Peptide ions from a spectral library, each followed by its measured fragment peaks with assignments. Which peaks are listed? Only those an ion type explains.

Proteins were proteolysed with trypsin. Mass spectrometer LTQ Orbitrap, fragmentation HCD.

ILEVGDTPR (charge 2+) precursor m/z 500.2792
158.092 8 y1-NH3
175.119 56 y1
199.180 85 a2
227.175 43 b2
255.146 9 y2-NH3
272.171 24 y2
356.220 12 b3
373.220 25 y3
488.244 5 y4
545.268 41 y5
644.337 51 y6
755.372 15 y7-H2O
773.380 100 y7
Confidence: confident, 99%

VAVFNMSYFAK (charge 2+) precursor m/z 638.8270
120.081 97 immonium F
129.102 54 y1-H2O
130.086 15 y1-NH3
136.076 44 immonium Y
143.118 56 a2
147.113 35 y1
153.102 13 b2-H2O
171.113 100 b2
200.141 9 y2-H2O
218.150 13 y2
219.150 28 internal VF-CO
247.143 9 internal VF
270.181 26 b3
361.185 10 internal VFN
365.222 14 y3
417.247 11 b4
615.316 25 y5
746.349 24 y6
860.395 48 y7
1007.471 46 y8
1106.536 15 y9
1107.548 15 y9 13C
1177.581 15 y10
Confidence: confident, 99%